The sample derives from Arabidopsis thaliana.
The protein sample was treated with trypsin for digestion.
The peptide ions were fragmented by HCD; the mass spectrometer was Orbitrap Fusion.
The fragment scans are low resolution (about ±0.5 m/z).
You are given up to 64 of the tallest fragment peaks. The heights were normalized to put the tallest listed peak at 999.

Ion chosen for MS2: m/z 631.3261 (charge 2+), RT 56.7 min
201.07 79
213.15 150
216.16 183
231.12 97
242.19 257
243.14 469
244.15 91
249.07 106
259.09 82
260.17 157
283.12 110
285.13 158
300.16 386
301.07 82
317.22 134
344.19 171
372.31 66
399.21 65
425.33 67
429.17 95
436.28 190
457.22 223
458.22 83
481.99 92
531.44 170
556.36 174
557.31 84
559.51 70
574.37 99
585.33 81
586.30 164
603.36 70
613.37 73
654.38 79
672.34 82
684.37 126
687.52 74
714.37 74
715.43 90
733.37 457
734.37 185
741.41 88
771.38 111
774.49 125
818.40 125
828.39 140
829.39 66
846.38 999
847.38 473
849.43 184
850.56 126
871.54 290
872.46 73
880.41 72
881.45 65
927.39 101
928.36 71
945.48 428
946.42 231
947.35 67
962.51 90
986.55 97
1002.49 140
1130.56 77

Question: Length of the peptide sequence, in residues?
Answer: The peptide is 12 residues long.

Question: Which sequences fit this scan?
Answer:
  SSSKPMDIVGQL [almost certain, 99%]

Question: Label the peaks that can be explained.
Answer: y2-H2O+ 242.19 | y2-NH3+ 243.14 | y2+ 260.17 | y3-NH3+ 300.16 | y3+ 317.22 | b4-H2O+ 372.31 | y4-NH3+ 399.21 | b7+ 733.37 | b7+ iso1 734.37 | a8+ 818.40 | b8-H2O+ 828.39 | b8+ 846.38 | b8+ iso1 847.38 | b9-H2O+ 927.39 | b9+ 945.48 | b9+ iso1 946.42 | b10+ 1002.49 | b11+ 1130.56

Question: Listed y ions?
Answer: y2 and y3.